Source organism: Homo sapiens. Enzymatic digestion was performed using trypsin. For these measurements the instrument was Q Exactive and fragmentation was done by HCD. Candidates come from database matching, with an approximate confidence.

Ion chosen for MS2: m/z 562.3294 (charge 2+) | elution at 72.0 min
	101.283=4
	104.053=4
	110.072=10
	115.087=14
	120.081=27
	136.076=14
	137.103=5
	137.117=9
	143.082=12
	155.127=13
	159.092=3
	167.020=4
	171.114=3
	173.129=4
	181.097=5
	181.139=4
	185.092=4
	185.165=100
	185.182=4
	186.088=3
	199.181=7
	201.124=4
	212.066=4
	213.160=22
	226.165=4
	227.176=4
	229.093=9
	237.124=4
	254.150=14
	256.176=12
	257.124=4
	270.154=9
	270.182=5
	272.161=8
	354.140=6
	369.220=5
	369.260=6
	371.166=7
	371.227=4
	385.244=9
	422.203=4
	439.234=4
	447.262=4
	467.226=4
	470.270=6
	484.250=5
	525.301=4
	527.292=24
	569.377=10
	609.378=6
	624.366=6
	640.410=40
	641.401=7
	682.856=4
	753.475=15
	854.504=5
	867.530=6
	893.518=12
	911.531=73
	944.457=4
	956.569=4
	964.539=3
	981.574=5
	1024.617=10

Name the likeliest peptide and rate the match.
AANNIASLLTK(+8.01)
Confidence: good

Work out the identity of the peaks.
640.410 = y6; 115.087 = a2; 254.150 = internal-IAS-H2O; 155.127 = y1; 256.176 = y2; 143.082 = b2; 569.377 = y5; 385.244 = internal-IASL; 137.117 = y1-H2O; 272.161 = internal-IAS; 371.166 = b4; 369.260 = y3; 867.530 = y8; 354.140 = b4-NH3; 981.574 = y9; 484.250 = b5; 257.124 = b3; 467.226 = b5-NH3; 964.539 = y9-NH3

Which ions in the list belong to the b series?
b2, b3, b4 and b5.

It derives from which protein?
tRNA (guanine(6)-N(2))-methyltransferase THUMP3 (THUMPD3, Q9BV44), residues 359 to 369.

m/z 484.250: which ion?
Ion: b5. m/z: 484.250. Corresponds to the first 5 residues (AANNI), charge 1+.

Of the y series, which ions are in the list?
y1, y2, y3, y5, y6, y8 and y9.